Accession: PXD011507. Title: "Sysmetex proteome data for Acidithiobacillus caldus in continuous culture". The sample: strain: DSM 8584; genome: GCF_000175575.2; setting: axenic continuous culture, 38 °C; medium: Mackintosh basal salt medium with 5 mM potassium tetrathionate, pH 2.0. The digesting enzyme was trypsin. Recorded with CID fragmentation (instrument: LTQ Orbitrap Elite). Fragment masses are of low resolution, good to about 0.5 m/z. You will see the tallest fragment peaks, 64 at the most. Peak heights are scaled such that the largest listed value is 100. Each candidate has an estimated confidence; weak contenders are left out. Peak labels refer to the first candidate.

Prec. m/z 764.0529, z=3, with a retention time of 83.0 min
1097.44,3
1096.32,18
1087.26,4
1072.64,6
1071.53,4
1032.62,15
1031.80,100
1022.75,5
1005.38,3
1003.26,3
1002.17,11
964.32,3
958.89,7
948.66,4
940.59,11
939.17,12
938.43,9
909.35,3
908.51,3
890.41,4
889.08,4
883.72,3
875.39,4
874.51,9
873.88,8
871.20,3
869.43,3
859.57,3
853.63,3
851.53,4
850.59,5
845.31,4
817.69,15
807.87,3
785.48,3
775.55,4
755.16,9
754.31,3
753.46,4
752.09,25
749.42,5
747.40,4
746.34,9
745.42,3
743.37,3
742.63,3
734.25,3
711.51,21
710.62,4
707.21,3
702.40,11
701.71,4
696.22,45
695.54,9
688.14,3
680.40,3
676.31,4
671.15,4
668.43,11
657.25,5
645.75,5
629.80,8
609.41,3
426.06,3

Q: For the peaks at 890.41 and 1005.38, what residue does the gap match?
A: Taking the difference yields 114.97, in agreement with aspartate (D), residue mass 115.03.

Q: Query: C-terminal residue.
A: Residue: lysine (K).

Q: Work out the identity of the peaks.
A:
y6 676.31
y7 +V 775.55
y8 +D 890.41
y9 +D 1005.38
y12(2+) +MRE 711.51
y14(2+) +LV 817.69
y16(2+) +EL 938.43
y18(2+) +GE 1031.80
y19(2+) +E 1096.32
b6 657.25
b8 +LV 869.43
y12-H2O(2+) 702.40
y13-H2O(2+) 752.09
y15(2+) or b15(2+) 873.88

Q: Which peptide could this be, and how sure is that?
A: VEGEELLVMREDDVMAVIDK
Confidence in the match: almost certain, 99%

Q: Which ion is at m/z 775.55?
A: The signal at m/z 775.55 is annotated y7: the last 7 residues (VMAVIDK), charge 1+.